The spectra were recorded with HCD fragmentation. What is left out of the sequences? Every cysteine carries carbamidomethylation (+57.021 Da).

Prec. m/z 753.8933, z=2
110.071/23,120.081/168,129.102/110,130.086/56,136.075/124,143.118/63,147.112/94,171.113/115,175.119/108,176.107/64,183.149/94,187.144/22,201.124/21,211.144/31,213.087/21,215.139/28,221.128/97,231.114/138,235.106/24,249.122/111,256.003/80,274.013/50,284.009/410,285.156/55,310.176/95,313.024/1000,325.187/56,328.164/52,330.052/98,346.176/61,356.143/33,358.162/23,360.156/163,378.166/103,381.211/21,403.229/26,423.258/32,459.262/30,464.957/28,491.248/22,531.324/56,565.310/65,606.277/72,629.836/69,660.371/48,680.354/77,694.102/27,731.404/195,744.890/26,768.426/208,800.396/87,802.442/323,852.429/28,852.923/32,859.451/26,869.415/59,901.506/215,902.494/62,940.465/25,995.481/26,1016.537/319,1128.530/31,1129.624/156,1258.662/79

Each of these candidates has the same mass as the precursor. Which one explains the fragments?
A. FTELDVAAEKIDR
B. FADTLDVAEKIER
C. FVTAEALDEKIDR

Candidate A, FTELDVAAEKIDR. b and y ions matched in the spectrum: 17 for A, 2 for B and 5 for C.

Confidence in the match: 99%
Peak assignments: 175.119 -> y1, 403.229 -> y3, 531.324 -> y4, 660.371 -> y5, 731.404 -> y6, 802.442 -> y7, 901.506 -> y8, 1016.537 -> y9, 1129.624 -> y10, 565.310 -> y10++, 1258.662 -> y11, 629.836 -> y11++, 680.354 -> y12++, 249.122 -> b2, 378.166 -> b3, 491.248 -> b4, 606.277 -> b5, 231.114 -> b2-H2O, 360.156 -> b3-H2O, 221.128 -> a2, 744.890 -> prec-H2O++, 143.118 -> VA-CO internal, 171.113 -> VA internal, 358.162 -> ELD internal, 120.081 -> imm F